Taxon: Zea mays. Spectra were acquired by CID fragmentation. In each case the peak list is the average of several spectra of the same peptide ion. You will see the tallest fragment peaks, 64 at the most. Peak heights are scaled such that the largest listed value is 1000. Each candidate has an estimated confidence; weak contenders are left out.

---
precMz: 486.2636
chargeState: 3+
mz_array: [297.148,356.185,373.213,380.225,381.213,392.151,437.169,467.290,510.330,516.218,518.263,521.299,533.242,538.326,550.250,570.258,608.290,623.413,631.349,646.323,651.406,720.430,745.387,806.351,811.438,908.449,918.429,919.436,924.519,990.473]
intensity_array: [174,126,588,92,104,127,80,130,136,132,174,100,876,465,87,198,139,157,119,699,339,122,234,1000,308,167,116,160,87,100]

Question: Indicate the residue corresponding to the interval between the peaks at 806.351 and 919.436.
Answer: With a residue mass of 113.084, leucine or isoleucine (L/I) matches the gap of 113.085.

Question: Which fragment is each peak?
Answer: {"y3 +PTR": 373.213, "y4 +C[+57.0215]": 533.242, "y5 +I": 646.323, "y6 +C[+57.0215]": 806.351, "y7 +I": 919.436, "y8 +A": 990.473, "y10++ +PQ": 608.290, "b4": 467.290, "b5 +A": 538.326, "b6 +I": 651.406, "b7 +C[+57.0215]": 811.438, "b8 +I": 924.519, "y3-NH3": 356.185, "y4-NH3": 516.218, "b5-NH3": 521.299, "a5": 510.330, "a6": 623.413, "int. PQA": 297.148, "int. PQAIC[+57.0215]": 570.258}

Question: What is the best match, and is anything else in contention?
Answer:
1. KIPQAIC[+57.0215]IC[+57.0215]PTR, very high

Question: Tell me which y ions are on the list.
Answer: y3, y4, y5, y6, y7, y8 and y10.

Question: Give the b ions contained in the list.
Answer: b4, b5, b6, b7 and b8.

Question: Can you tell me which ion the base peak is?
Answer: The signal at m/z 806.351 is annotated y6: the last 6 residues (CICPTR), charge 1+.